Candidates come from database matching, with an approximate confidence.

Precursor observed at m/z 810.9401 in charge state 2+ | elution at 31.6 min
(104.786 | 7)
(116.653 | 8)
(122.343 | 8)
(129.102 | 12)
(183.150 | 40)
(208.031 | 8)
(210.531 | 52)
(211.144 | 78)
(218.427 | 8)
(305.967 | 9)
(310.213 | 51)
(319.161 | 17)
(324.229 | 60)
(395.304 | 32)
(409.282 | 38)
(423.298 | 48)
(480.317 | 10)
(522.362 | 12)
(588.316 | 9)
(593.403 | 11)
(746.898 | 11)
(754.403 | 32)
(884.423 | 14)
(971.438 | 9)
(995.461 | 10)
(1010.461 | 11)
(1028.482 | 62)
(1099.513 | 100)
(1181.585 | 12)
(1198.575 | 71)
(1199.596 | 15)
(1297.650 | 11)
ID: LPLVVAGSGNHEKDGK
Conf.: very strong, 99%
Alternatives: none in contention
Theoretical neutral mass: 1619.8631 Da; Precursor mass error: +1.6 ppm; Share of listed intensity explained: 81%; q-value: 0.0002; Protein: Bifunctional carbon monoxide dehydrogenase/acetyl-CoA synthase, subunit delta (CD630_07250, Q189S1); Location: 124-139; Taxon: Clostridioides difficile; Precursor neutral mass: 1619.866 Da; Order not shown by the fragments: G7-S8, G9-K13, D14-K16
Interpreted peaks:
y1-H2O: 129.102
a2: 183.150
b2: 211.144
internal-PLV: 310.213
y3: 319.161
b3: 324.229
a4: 395.304
internal-PLVV: 409.282
b4: 423.298
internal-PLVVA: 480.317
b5: 522.362
b6: 593.403
y15²⁺: 754.403
y8: 884.423
y10-H2O: 1010.461
y10: 1028.482
y11: 1099.513
y12: 1198.575
y13: 1297.650

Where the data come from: Material from Clostridioides difficile 630 was analysed. Sample conditions: strain: 630; material: spores; extract: total spore proteins, urea 8 M. Digest: trypsin. Fragment spectra were generated by HCD and measured on Q Exactive HF.